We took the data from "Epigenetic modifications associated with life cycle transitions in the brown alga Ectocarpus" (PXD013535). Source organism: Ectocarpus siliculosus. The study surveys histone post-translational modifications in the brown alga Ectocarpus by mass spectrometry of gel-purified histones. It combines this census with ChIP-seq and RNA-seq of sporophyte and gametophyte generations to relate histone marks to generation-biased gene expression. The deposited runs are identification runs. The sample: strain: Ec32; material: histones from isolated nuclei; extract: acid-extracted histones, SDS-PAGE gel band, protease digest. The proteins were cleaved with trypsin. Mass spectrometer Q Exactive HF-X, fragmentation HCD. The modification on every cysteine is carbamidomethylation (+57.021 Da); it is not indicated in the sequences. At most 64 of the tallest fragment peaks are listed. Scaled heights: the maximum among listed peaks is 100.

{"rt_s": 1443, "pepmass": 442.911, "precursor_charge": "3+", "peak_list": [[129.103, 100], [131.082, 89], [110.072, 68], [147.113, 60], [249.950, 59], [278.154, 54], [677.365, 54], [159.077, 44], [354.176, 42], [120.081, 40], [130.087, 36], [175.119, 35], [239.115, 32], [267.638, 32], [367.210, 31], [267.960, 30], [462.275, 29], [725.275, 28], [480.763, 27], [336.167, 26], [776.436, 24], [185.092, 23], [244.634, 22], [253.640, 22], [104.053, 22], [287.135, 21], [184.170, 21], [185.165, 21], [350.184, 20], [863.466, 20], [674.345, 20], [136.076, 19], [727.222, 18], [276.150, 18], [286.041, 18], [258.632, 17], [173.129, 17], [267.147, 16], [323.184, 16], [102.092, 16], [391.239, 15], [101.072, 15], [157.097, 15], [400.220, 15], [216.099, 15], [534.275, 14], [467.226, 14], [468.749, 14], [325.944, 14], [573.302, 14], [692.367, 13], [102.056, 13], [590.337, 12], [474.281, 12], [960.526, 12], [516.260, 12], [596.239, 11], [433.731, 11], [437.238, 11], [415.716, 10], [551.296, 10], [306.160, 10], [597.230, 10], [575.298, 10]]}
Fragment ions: 129.103: y1-H2O+ | 110.072: imm H | 147.113: y1+ | 278.154: y2+ | 677.365: y6+ | 130.087: y1-NH3+ | 267.638: b5-NH3++ | 367.210: b3+ | 462.275: y4+ | 480.763: y9++ | 336.167: int THP | 776.436: y7+ | 104.053: imm M | 287.135: int SQA | 350.184: b3-NH3+ | 863.466: y8+ | 276.150: b5++ | 267.147: b5-H2O++ | 391.239: y3+ | 101.072: imm Q | 400.220: int SQAI | 468.749: b9++ | 573.302: y5-NH3+ | 590.337: y5+ | 960.526: y9+ | 437.238: precursor-NH3+++ | 551.296: b5+
Assignment: KTHPSVSQAIMK
Posterior probability: 99%
Modified residues: none | Chemical formula: C57H99N17O17S | Calculated mass: 1325.7126 Da | Share of listed intensity explained: 48% | Protein's organism: Ectocarpus siliculosus | Observed mass: 1325.711 Da | Stretches of unproven order: K1-H3